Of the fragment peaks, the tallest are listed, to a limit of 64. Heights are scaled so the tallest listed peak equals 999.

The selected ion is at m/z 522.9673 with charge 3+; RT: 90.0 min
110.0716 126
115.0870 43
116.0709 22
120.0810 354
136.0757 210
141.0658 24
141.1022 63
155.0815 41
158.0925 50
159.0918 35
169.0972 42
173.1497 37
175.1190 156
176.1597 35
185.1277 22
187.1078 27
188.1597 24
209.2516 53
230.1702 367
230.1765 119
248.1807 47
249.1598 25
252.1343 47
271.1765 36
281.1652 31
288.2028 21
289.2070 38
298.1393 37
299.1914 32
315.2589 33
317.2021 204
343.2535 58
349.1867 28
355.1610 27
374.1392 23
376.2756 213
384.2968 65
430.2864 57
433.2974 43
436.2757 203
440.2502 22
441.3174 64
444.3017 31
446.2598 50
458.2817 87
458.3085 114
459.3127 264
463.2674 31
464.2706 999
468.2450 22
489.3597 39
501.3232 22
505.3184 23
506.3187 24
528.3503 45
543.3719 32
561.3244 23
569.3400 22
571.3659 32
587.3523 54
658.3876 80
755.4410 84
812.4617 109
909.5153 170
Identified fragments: {"175.1190": "y1 +R", "288.2028": "y2 +L", "458.3085": "y4 +GL", "587.3523": "y5 +E", "317.2021": "b1 +(tmt)-S", "464.2706": "b2 +F", "561.3244": "b3 +P", "658.3876": "b4 +P", "755.4410": "b5 +P", "812.4617": "b6 +G", "909.5153": "b7 +P", "158.0925": "y1-NH3", "271.1765": "y2-NH3", "569.3400": "y5-H2O", "446.2598": "b2-H2O", "289.2070": "a1", "436.2757": "a2", "141.1022": "int PA-CO", "155.0815": "int PG", "169.0972": "int PA", "252.1343": "int PPG", "298.1393": "int PAE", "349.1867": "int PPPG", "355.1610": "int GPAE", "468.2450": "int PAEGL", "120.0810": "imm(F)", "230.1702": "intact tag"}
Best candidate: (tmt)-SFPPPGPAEGLLR, confident, 99%
Molecular formula: C70[13C]4H116N17[15N]O19; Calculated monoisotopic mass: 1565.8769 Da; Mass error: +2.0 ppm; Share of listed intensity explained: 62%; From protein: Methylosome subunit pICln (CLNS1A, P54105); Residues whose order the peaks leave open: G10-L11

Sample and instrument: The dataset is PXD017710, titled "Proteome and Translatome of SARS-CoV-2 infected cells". Species: Homo sapiens. Experimental condition: run type: fraction series; material: cells; fraction: 5. The enzyme used for digestion was trypsin. Note that the data were acquired on Q Exactive HF with HCD fragmentation.